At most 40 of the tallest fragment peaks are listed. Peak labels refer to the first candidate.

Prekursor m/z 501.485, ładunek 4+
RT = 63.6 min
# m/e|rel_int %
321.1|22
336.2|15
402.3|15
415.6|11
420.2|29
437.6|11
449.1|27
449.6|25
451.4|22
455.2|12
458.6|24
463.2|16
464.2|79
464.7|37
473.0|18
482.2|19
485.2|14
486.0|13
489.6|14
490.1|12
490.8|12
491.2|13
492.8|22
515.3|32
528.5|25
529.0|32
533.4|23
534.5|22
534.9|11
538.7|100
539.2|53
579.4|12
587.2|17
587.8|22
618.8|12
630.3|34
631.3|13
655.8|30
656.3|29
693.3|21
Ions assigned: 402.3 [y(3) +LNR], 515.3 [y(4) +L], 630.3 [y(5) +D], 464.2 [y(7)^2+ +C[Carbamidomethyl]H], 587.2 [y(9)^2+ +MD], 655.8 [y(10)^2+ +H], 420.2 [b(1) +[TMTpro]-N[Deamidated]], 533.4 [b(2) +L], 693.3 [b(3) +C[Carbamidomethyl]], 415.6 [b(4)^2+ +H], 538.7 [b(6)^2+ +MD], 618.8 [b(7)^2+ +C[Carbamidomethyl]], 631.3 [y(5) 13C]
Top hit: [TMTpro]-N[Deamidated]LC[Carbamidomethyl]HMDC[Carbamidomethyl]HDLLNR
Est. probability: 98%
PTMs: a TMTpro tag on the N-terminus, deamidation on N1, carbamidomethylation on C3 and carbamidomethylation on C7
Molecular formula: C75[13C]7H132N24[15N]2O26S3
Explained intensity: 43%
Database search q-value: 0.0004
Protein: Lysozyme E (SPACA5, F7FWH5)
Position in protein: 94-106
Taxon: Macaca mulatta

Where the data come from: Source organism: Macaca mulatta. Conditions of this sample: run type: fraction series; material: seminal fluid; mixed conditions: pre-THC, moderate THC, heavy THC and post-discontinuation samples plus pooled reference. Proteolysis was carried out with trypsin. The measurements were made on Orbitrap Fusion. Fragment tolerance: 0.5 m/z.